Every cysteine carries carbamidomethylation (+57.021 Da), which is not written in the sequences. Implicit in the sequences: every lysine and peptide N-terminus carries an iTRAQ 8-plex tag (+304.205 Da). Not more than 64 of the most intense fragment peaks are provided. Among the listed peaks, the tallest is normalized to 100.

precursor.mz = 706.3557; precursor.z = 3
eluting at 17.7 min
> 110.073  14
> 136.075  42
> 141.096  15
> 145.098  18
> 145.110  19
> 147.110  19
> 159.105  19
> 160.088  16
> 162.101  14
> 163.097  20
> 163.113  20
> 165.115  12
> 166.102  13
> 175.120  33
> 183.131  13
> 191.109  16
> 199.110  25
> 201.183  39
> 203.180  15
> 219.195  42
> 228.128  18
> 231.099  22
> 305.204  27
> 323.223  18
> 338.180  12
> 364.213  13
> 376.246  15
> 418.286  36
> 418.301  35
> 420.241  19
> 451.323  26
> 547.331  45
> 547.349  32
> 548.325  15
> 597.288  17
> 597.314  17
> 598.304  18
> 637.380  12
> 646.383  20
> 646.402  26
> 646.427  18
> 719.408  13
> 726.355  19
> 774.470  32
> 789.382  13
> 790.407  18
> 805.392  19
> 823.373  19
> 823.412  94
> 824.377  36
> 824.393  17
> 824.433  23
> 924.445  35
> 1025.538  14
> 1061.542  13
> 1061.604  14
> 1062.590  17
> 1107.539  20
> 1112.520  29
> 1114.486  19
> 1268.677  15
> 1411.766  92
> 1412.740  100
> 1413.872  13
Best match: IEVQTEGMTPETGTYR with an M+1 precursor
Chance of being right: 90%
Could also be: nothing close
Chemical formula: C83[13C]7H146N23[15N]O32S | Matched intensity: 22% | Bond coverage: 10 of 15 | Neutral mass: 2116.045 Da (M+1 peak)
What each peak is:
136.08,Imm-Y
175.12,y1
338.18,y2
418.30,b1
547.33,b2
597.29,y5
646.40,b3
726.36,y6
774.47,b4
805.39,y7-H2O
924.45,y8
1112.52,y10

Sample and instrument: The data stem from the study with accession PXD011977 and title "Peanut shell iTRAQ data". Organism: Arachis hypogaea. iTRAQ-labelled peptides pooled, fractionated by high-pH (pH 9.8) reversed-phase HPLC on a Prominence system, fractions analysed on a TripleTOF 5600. Experimental condition: run type: fraction series; material: shell; extract: high-pH reversed-phase peptide fraction; itraq channels: mixed treatment conditions. The proteins underwent trypsin digestion. The instrument used was TripleTOF 5600.